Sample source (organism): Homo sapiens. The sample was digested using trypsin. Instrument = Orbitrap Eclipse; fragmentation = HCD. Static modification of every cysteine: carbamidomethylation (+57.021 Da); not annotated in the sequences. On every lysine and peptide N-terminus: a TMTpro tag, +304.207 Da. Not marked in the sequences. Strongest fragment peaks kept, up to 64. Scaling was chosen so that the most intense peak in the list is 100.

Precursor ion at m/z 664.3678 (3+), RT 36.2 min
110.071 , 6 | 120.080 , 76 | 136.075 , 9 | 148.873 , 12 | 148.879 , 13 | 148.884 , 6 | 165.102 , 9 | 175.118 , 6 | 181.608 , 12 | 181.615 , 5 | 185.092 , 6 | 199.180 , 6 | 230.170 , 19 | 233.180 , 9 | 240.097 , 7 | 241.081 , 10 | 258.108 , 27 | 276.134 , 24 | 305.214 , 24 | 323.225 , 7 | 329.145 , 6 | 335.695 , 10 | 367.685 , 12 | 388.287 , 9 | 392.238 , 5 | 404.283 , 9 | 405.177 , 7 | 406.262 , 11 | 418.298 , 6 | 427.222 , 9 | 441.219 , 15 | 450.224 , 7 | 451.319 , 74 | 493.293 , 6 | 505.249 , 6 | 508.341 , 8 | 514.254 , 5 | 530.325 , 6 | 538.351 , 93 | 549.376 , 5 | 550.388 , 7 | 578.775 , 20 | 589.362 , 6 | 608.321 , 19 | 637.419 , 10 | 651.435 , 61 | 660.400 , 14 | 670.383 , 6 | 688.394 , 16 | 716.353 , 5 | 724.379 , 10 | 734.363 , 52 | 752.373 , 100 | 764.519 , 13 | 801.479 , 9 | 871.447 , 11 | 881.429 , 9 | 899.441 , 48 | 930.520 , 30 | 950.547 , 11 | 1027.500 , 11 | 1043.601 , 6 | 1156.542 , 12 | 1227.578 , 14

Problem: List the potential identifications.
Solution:
1. TSDGSFQEAIISK [99%]

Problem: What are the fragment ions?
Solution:
120.080,imm(F)
240.097,int(QE-H2O)
258.108,int(QE)
276.134,int(FQ)
305.214,whole tag
329.145,int(QEA)
405.177,int(FQE)
406.262,b1
451.319,y1
493.293,b2
538.351,y2
608.321,b3
651.435,y3
724.379,a5
734.363,b5-H2O
752.373,b5
764.519,y4
871.447,a6
881.429,b6-H2O
899.441,b6
1027.500,b7
1156.542,b8
1227.578,b9